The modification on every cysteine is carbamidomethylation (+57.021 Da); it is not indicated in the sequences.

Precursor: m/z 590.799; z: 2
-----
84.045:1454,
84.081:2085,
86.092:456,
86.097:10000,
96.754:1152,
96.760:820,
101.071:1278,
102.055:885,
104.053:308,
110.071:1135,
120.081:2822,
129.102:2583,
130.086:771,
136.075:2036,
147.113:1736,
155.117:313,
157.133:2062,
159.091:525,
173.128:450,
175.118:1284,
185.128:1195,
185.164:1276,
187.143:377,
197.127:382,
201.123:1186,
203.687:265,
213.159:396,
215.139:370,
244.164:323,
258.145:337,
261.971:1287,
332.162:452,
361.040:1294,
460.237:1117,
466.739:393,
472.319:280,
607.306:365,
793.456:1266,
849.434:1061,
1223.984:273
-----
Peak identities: 147.11: y1+, 460.24: y4+, 607.31: y5+, 849.43: y7+, 185.13: b2+, 332.16: b3+, 129.10: y1-H2O+, 130.09: y1-NH3+, 157.13: a2+, 84.05: Imm-E-H2O, 84.08: Imm-K-NH3, 86.10: Imm-L/I, 102.06: Imm-E, 104.05: Imm-M, 120.08: Imm-F
Peptide: ALM(ox)LEFPTDK
Confidence: 0.99
PTMs: oxidation on M3
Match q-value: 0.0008
Source protein: P-type domain-containing protein (TRIADDRAFT_37758, B3RWC2)
Location: 1583-1592
Precursor neutral mass: 1179.583 Da

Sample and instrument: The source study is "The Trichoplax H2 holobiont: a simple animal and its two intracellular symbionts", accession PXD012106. The material is from Trichoplax sp. H2. Proteolytic enzyme: trypsin. The peptide ions were fragmented by HCD; the mass spectrometer was Q Exactive.